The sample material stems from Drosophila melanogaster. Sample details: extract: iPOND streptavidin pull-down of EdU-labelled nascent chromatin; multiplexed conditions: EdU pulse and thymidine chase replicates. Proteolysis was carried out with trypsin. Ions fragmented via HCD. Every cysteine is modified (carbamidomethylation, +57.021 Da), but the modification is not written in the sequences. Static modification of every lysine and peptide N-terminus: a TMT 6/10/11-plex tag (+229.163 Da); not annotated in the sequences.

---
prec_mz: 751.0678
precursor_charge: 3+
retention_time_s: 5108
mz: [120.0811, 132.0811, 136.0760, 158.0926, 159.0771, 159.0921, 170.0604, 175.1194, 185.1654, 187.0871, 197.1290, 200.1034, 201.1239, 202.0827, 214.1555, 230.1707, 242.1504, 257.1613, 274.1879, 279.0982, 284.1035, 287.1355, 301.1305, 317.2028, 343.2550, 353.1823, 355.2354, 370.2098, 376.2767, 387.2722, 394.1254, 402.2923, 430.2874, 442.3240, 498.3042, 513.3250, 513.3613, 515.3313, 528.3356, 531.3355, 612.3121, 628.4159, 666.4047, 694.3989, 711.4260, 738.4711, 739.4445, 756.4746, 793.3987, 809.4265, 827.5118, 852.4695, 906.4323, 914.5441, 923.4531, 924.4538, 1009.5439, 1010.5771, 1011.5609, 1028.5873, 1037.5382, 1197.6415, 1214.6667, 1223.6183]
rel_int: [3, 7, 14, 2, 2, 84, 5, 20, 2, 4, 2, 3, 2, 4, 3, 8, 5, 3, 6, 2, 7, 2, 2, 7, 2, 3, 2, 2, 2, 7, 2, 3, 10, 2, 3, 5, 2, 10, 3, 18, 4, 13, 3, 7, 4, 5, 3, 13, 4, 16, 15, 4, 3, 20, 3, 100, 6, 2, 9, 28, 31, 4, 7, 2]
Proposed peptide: SLTYDDLWNSAQLQLVR (99%)
PTMs: only the fixed ones; Chemical formula: C98[13C]4H160N25[15N]O31; Calculated monoisotopic mass: 2250.1847 Da; Matched intensity: 88%; Cleavages seen: 16 of 16
Explained peaks: 924.4538: b(6) | 159.0921: imm. W | 1037.5382: b(7) | 1028.5873: y(9) | 175.1194: y(1) | 914.5441: y(8) | 531.3355: b(3) | 809.4265: b(5) | 827.5118: y(7) | 136.0760: imm. Y | 756.4746: y(6) | 628.4159: y(5) | 430.2874: b(2) | 515.3313: y(4) | 1011.5609: y(9)-NH3 | 230.1707: intact tag | 387.2722: y(3) | 694.3989: b(4) | 1214.6667: y(10) | 317.2028: b(1) | 1009.5439: a(7) | 274.1879: y(2) | 242.1504: internal QL | 513.3250: b(3)-H2O | 1197.6415: y(10)-NH3 | 202.0827: internal NS | 739.4445: y(6)-NH3 | 498.3042: y(4)-NH3 | 200.1034: internal AQ | 257.1613: y(2)-NH3 | 214.1555: internal QL-CO | 402.2923: a(2) | 666.4047: a(4) | 1010.5771: y(9)-H2O | 394.1254: internal YDD | 1223.6183: b(8) | 159.0771: internal SA | 301.1305: internal WN | 279.0982: internal YD | 355.2354: internal LQL | 158.0926: y(1)-NH3 | 370.2098: internal QLQ | 287.1355: internal SAQ